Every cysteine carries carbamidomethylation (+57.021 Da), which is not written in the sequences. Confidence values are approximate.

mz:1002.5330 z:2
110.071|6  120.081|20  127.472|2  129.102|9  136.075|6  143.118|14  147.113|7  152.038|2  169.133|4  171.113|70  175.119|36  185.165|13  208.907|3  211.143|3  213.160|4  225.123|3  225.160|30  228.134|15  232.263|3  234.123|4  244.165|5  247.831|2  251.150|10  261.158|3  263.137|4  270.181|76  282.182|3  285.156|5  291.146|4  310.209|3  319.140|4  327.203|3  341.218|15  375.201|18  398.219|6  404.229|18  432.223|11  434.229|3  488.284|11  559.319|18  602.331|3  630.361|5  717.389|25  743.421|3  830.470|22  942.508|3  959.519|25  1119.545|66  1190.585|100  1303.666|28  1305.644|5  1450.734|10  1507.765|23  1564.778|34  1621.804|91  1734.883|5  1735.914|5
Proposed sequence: VAVLGGGFLACELSAALAER 0.99
PTMs: only the fixed ones
Molecular formula: C88H146N24O27S
Precursor error: +0.2 ppm
Bond coverage: 17 of 19
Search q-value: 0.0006
Order not fixed by the main ion series: V1-A2, A18-E19
What each peak is: [(175.12, "y1"), (375.20, "y3"), (488.28, "y4"), (559.32, "y5"), (630.36, "y6"), (717.39, "y7"), (830.47, "y8"), (959.52, "y9"), (1119.55, "y10"), (1190.59, "y11"), (1303.67, "y12"), (1450.73, "y13"), (1507.77, "y14"), (1564.78, "y15"), (1621.80, "y16"), (1734.88, "y17"), (171.11, "b2"), (270.18, "b3"), (143.12, "a2"), (185.17, "int(VL-CO)"), (213.16, "int(VL)"), (228.13, "int(LGG)"), (261.16, "int(FL)"), (285.16, "int(LGGG)"), (319.14, "int(GGGF)"), (327.20, "int(VLGG)"), (341.22, "int(AVLG)"), (120.08, "imm F")]

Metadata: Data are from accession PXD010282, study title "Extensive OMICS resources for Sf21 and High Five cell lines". Species in the dataset: Spodoptera frugiperda and Trichoplusia ni. Sample conditions: strain: Sf21; material: cells; extract: tryptic peptides, high pH reversed-phase prefractionated; method: MaxQuant Andromeda peak list, HCD FTMS. Proteins were proteolysed with trypsin. Fragment peaks have been charge-reduced to 1+ wherever their charge could be determined.